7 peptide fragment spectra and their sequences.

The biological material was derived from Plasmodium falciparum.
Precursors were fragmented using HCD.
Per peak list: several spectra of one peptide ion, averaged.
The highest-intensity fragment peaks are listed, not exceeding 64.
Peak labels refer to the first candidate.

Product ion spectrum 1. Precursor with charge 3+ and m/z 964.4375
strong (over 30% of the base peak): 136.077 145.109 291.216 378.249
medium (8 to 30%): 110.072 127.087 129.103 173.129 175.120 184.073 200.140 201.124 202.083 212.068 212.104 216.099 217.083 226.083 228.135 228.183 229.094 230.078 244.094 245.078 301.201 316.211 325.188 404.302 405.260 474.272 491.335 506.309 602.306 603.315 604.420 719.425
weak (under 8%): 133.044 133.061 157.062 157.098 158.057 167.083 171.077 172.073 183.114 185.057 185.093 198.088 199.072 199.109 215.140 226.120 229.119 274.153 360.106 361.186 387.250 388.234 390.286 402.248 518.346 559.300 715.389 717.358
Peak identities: 291.216 y1, 378.249 y2, 491.335 y3, 604.420 y4, 274.153 b1, 361.186 b2, 474.272 b3, 603.315 b4, 717.358 b5, 244.094 int. DGA, 360.106 int. DED, 133.044 imm C(cam), 136.077 imm Y, 145.109 cleaved tag
Potential peptides:
1. (itraq4)-ESLENNDGADSIC(cam)SEYDEDILSK(itraq4) (probable)
Calculated mass: 2890.2906 Da

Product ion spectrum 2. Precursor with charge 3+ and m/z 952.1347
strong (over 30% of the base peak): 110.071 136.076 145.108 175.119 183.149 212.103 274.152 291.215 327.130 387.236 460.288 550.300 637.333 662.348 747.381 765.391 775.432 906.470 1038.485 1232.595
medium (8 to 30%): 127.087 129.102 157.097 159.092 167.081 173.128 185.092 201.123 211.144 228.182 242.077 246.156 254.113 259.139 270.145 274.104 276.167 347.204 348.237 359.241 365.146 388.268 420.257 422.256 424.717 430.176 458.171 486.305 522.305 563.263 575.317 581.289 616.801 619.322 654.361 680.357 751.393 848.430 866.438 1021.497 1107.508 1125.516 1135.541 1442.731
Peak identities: 175.119 y1, 276.167 y2, 347.204 y3, 460.288 y4, 575.317 y5, 662.348 y6, 775.432 y7, 906.470 y8, 1021.497 y9, 1135.541 y10, 1232.595 y11, 616.801 y11^2, 1442.731 y13, 274.152 b1, 387.236 b2, 550.300 b3, 637.333 b4, 765.391 b5, 866.438 b6, 1038.485 b8, 1125.516 b9, 259.139 y2-NH3, 619.322 b4-H2O, 747.381 b5-H2O, 848.430 b6-H2O, 1107.508 b9-H2O, 246.156 a1, 359.241 a2, 522.305 a3, 157.097 int. SP-CO, 167.081 int. SP-H2O, 173.128 int. SL-CO, 183.149 int. PI-CO, 185.092 int. SP, 201.123 int. SL, 211.144 int. PI, 212.103 int. PN, 274.104 int. TGD, 327.130 int. PND, 458.171 int. PNDM, 136.076 imm Y, 145.108 cleaved tag
Potential peptides:
1. (itraq4)-EIYSQTGDSLSSPIPNDMLSDLATR (secure)
Calculated mass: 2853.3824 Da

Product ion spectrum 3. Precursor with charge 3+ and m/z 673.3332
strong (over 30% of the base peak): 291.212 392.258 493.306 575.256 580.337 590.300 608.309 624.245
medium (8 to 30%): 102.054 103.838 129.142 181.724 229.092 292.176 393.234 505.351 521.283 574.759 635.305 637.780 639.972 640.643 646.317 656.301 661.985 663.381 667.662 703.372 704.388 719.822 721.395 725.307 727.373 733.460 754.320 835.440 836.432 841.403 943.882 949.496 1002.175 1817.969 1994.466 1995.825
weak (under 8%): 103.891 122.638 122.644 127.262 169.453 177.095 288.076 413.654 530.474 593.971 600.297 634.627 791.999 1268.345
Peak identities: 291.212 y1, 392.258 y2, 493.306 y3, 580.337 y4, 727.373 y5, 841.403 y6, 292.176 b1, 521.283 b3, 608.309 b4, 721.395 b5, 835.440 b6, 949.496 b7, 663.381 y5-CH4SO, 590.300 b4-H2O, 703.372 b5-H2O, 667.662 precursor-NH3^3, 229.092 int. NN, 836.432 b6+i
Potential peptides:
1. (itraq4)-FTQSLNNNNNM(ox)STTK(itraq4) (secure)
Calculated mass: 2016.9778 Da

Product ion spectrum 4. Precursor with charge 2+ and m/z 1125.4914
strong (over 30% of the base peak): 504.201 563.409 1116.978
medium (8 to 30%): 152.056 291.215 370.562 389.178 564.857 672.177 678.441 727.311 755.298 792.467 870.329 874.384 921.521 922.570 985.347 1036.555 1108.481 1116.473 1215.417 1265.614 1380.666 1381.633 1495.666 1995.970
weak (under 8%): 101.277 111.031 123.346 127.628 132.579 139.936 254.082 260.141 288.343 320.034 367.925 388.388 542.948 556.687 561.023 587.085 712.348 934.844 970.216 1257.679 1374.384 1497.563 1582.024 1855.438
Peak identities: 291.215 y1, 563.409 y2, 678.441 y3, 792.467 y4, 921.521 y5, 1036.555 y6, 1265.614 y8, 1380.666 y9, 1495.666 y10, 260.141 b1, 389.178 b2, 504.201 b3, 755.298 b5, 870.329 b6, 985.347 b7, 727.311 a5, 1116.473 precursor-H2O^2, 1116.978 precursor-NH3^2
Potential peptides:
1. (itraq4)-DEDNHDDNDDENDK(itraq4)K(itraq4) (secure)
Calculated mass: 2248.9682 Da

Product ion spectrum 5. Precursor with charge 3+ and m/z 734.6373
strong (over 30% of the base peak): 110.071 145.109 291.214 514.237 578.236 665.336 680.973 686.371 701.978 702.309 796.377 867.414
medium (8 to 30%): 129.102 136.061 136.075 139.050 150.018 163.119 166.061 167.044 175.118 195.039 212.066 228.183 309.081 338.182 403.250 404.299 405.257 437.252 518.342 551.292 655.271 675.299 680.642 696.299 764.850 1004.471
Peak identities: 175.118 y1, 338.182 y2, 437.252 y3, 551.292 y4, 665.336 y5, 796.377 y6, 867.414 y7, 1004.471 y8, 578.236 b4, 514.237 b4-CH4SO, 701.978 precursor-H3PO4^3, 110.071 imm H, 136.075 imm Y, 145.109 cleaved tag, 702.309 precursor-H3PO4^3+i
Potential peptides:
1. (itraq4)-DM(ox)GNPS(ph)NNQHAMNNVYR (secure)
Calculated mass: 2200.8901 Da

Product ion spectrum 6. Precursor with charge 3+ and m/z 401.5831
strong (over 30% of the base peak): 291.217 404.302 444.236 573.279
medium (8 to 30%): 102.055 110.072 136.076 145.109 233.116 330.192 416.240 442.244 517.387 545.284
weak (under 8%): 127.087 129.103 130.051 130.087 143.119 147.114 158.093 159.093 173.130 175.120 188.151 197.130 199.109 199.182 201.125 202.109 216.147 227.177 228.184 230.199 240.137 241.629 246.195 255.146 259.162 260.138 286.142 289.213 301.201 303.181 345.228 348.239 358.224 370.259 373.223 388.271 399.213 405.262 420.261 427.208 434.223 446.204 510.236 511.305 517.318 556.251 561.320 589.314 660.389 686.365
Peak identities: 291.217 y1, 404.302 y2, 517.387 y3, 216.147 b1, 330.192 b2, 444.236 b3, 573.279 b4, 686.365 b5, 427.208 b3-NH3, 556.251 b4-NH3, 188.151 a1, 416.240 a3, 545.284 a4, 199.182 int. LL-CO, 227.177 int. LL, 102.055 imm E, 145.109 cleaved tag
Potential peptides:
1. (itraq4)-ANNELLLK(itraq4) (secure)
Calculated mass: 1201.7274 Da

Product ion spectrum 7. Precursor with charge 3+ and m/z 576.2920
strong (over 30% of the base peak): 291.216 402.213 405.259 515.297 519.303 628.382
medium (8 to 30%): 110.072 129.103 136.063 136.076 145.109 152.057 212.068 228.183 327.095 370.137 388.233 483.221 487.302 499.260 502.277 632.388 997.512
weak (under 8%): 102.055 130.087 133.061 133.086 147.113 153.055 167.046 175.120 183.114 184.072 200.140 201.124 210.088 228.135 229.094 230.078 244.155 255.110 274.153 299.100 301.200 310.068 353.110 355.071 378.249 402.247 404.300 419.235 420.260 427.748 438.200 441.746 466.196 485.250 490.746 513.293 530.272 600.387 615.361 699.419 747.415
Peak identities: 291.216 y1, 405.259 y2, 519.303 y3, 632.388 y4, 747.415 y5, 485.250 y11^3, 274.153 b1, 402.213 b2, 515.297 b3, 628.382 b4, 699.419 b5, 388.233 y2-NH3, 502.277 y3-NH3, 615.361 y4-NH3, 997.512 b8-H3PO4, 487.302 a3, 600.387 a4, 200.140 int. LN-CO, 228.135 int. LN, 229.094 int. NN, 230.078 int. ND, 102.055 imm E, 145.109 cleaved tag
Potential peptides:
1. (itraq4)-EQIIAS(ph)NDLNNK(itraq4) (secure)
Calculated mass: 1725.8542 Da